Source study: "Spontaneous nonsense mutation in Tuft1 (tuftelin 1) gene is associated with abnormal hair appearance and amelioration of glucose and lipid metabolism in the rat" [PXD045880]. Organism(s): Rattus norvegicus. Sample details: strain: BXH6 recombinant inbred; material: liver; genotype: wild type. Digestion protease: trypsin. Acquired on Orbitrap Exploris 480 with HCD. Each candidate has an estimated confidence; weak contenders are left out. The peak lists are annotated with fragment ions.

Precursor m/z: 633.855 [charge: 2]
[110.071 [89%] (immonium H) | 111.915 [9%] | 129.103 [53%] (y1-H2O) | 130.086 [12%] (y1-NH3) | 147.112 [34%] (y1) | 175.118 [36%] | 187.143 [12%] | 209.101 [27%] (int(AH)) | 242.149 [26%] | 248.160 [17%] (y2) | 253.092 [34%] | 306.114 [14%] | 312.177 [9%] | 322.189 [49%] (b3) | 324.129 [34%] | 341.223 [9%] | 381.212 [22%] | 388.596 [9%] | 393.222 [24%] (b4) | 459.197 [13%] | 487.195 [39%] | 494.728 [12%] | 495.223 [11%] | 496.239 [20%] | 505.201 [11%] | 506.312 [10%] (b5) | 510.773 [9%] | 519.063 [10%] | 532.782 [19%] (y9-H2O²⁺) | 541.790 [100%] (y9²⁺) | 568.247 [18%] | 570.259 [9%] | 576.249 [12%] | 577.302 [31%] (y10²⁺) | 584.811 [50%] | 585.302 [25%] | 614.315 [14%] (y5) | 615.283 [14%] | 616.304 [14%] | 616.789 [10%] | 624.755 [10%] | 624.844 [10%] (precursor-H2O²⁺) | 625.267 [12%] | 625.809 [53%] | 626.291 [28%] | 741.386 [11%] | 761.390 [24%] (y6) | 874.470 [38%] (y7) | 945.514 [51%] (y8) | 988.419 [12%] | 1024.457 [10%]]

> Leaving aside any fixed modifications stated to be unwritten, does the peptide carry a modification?
No, none.

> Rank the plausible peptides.
1. LAHALFHTQTK - 0.99